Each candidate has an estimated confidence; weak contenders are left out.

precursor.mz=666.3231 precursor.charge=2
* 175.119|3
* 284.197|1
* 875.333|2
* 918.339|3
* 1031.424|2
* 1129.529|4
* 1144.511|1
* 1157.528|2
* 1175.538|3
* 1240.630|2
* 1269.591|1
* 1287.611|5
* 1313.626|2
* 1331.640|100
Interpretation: GLLLGAYTGC[Carbamidomethyl]ER with a sodium ion in place of a proton (+21.982 Da); the site is not settled
Probability correct: 40%
Other possibilities: none
Neutral mass: 1330.632 Da
Assigned peaks:
175.12  y1 +R
284.20  b3 +GLL
1157.53  b11
918.34  y8-NH3
1031.42  y9-NH3
1144.51  y10-NH3
1129.53  a11
1331.64  precursor

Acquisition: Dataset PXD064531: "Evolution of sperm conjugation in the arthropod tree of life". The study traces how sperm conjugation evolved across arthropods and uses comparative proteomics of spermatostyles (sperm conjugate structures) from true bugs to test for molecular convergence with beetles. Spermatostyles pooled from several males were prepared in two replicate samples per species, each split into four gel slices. Conditions of this sample: organism: Cuerna striata; material: spermatostyles (pooled from several males); extract: SDS-PAGE gel slice, in-gel tryptic digest; fraction: gel slice 4. Enzyme: trypsin. Acquisition instrument: Orbitrap Fusion Lumos.